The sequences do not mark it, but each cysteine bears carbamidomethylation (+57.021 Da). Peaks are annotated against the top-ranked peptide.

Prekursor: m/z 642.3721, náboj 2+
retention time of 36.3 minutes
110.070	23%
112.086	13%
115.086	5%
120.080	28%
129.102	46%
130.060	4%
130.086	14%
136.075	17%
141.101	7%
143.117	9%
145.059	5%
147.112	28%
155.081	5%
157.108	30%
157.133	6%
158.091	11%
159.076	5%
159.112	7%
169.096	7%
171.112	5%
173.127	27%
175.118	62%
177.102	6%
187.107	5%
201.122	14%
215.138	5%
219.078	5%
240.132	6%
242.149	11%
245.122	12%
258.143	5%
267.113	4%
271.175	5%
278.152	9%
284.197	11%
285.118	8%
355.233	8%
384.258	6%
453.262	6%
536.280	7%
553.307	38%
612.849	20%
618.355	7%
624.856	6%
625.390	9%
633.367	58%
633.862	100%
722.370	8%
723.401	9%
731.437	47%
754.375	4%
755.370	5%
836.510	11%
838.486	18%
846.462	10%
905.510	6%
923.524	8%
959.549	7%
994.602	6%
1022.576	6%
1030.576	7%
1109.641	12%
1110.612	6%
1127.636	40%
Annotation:
- Imm-R-NH3, 112.086
- int. PA-CO, 141.101
- int. IG-CO, 143.117
- y1-H2O, 157.108
- y1-NH3, 158.091
- int. SV-CO, 159.112
- int. PA, 169.096
- int. IG, 171.112
- int. LS-CO, 173.127
- y1, 175.118
- int. SV, 187.107
- int. LS, 201.122
- int. GLS-H2O, 240.132
- y2-NH3, 245.122
- int. GLS, 258.143
- int. IGL, 284.197
- b9-H2O 2+, 453.262
- b5-NH3, 536.280
- b5, 553.307
- y6, 618.355
- precursor-H2O 2+, 633.367
- precursor-NH3 2+, 633.862
- b7, 723.401
- y7, 731.437
- y8, 846.462
- b9-H2O, 905.510
- b9, 923.524
- y9, 959.549
- y10, 1030.576
- b11, 1109.641
- y11-NH3, 1110.612
- y11, 1127.636
Plausible peptides:
* RPAIDIGLSVSR (firm)
Modifications: none | Precursor mass error: -4.7 ppm | Precursor neutral mass: 1282.730 Da | Stretches of unproven order: L8-S9, V10-S11

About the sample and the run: The peptides come from proteins digested with trypsin. The measurements used Orbitrap Exploris 480 as the mass spectrometer and HCD for fragmentation.